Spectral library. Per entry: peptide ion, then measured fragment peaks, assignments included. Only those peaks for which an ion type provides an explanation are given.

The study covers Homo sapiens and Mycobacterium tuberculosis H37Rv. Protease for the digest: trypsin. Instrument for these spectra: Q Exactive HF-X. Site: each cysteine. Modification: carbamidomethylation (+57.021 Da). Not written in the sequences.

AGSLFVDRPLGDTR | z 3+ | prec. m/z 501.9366
688.369 : 10.02 = y_12++
644.853 : 9.20 = y_11++
588.312 : 78.76 = y_10++
514.777 : 31.74 = y_9++
465.245 : 8.66 = y_8++
407.731 : 10.47 = y_7++
383.193 : 9.32 = internal PLGD
276.167 : 100.00 = y_2
216.098 : 18.82 = b_3
198.087 : 9.11 = b_3-H2O
175.119 : 24.33 = y_1
171.112 : 11.61 = internal LG
143.118 : 24.05 = internal LG-CO
129.066 : 11.30 = b_2
120.081 : 41.82 = imm. F
101.071 : 14.09 = a_2
Estimated probability: 99%

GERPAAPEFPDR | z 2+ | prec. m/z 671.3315
1167.548 : 49.79 = b_11
999.490 : 84.41 = y_9
955.468 : 20.60 = b_9
831.403 : 14.58 = y_7
808.396 : 40.88 = b_8
760.365 : 35.61 = y_6
578.298 : 15.31 = y_10++
534.269 : 50.42 = y_4
370.173 : 23.24 = y_3-NH3
343.172 : 50.90 = b_3
315.179 : 12.05 = a_3
175.119 : 100.00 = y_1
112.087 : 15.61 = imm. R-NH3
Estimated probability: 99%

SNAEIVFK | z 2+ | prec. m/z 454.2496
706.416 : 47.70 = y_6
635.381 : 24.31 = y_5
506.336 : 48.71 = y_4
393.251 : 35.35 = y_3
385.137 : 26.54 = b_4-NH3
314.172 : 32.39 = internal AEI
294.182 : 100.00 = y_2
256.094 : 14.65 = b_3-NH3
202.083 : 64.83 = b_2
185.056 : 31.04 = b_2-NH3
147.113 : 53.58 = y_1
130.087 : 21.50 = y_1-NH3
129.103 : 46.81 = y_1-H2O
120.081 : 45.41 = imm. F
Estimated probability: 99%

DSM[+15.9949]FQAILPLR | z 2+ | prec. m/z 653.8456
957.588 : 67.43 = y_8
940.562 : 7.69 = y_8-NH3
810.522 : 64.75 = y_7
793.494 : 11.39 = y_7-NH3
696.267 : 13.75 = b_6
682.461 : 100.00 = y_6
621.844 : 8.62 = precursor-CH4SO++
611.426 : 46.17 = y_5
498.340 : 65.77 = y_4
497.171 : 10.08 = b_4
385.256 : 87.30 = y_3
368.230 : 17.38 = y_3-NH3
350.101 : 51.42 = b_3
332.091 : 29.15 = b_3-H2O
175.119 : 35.25 = y_1
120.081 : 22.94 = imm. F
101.072 : 8.07 = imm. Q
Estimated probability: 99%

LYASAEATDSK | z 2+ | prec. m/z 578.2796
1042.464 : 8.79 = y_10
879.407 : 51.22 = y_9
861.393 : 10.52 = y_9-H2O
808.368 : 25.22 = y_8
721.340 : 10.17 = y_7
650.299 : 11.40 = y_6
632.290 : 3.97 = y_6-H2O
521.259 : 10.76 = y_5
503.247 : 3.94 = y_5-H2O
450.220 : 10.17 = y_4
359.157 : 9.14 = internal ASAE
349.171 : 19.03 = y_3
288.120 : 5.30 = internal SAE
277.155 : 38.99 = b_2
249.160 : 100.00 = a_2
235.108 : 6.05 = internal YA
234.145 : 30.81 = y_2
207.114 : 5.91 = internal YA-CO
159.077 : 8.23 = internal AS
147.113 : 5.76 = y_1
136.076 : 87.01 = imm. Y
130.087 : 3.95 = y_1-NH3
129.103 : 10.46 = y_1-H2O
Estimated probability: 99%